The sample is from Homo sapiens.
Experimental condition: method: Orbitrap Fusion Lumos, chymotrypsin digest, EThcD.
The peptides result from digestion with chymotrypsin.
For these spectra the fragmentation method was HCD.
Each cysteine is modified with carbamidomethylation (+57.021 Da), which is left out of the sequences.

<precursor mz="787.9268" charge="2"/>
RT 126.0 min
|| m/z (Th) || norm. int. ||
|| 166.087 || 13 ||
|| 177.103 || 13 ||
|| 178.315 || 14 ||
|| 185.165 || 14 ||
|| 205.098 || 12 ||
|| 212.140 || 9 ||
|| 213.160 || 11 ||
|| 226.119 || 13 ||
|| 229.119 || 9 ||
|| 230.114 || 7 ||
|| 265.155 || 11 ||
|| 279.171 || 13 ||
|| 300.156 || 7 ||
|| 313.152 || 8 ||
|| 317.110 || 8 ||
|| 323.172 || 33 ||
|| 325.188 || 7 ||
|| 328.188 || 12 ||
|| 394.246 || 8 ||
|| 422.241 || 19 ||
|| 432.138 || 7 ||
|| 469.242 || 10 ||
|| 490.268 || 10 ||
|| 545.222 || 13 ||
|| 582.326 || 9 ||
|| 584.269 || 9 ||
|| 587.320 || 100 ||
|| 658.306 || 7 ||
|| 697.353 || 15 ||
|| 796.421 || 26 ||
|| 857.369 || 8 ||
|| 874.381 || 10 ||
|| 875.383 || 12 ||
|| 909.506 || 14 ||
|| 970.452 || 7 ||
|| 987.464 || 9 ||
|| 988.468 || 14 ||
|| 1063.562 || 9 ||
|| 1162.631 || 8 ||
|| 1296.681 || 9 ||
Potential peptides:
- VIDPNTGVITTQGFL, 90%
PTMs: none; Elemental formula: C71H115N17O23; Matched intensity: 26%; Bonds covered: 6 of 14; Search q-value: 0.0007; Protein match: Protocadherin Fat 4 (FAT4, Q6V0I7); Residues: 3242-3256; Species: Homo sapiens; Residues the ladder does not order: V1-I2, P4-G7, T10-G13, F14-L15
Fragment matches: 796.421 b8; 697.353 b7; 909.506 b9; 185.165 a2; 279.171 y2; 328.188 b3; 213.160 b2; 469.242 internal PNTGV; 1296.681 b13; 582.326 internal PNTGVI; 313.152 internal PNT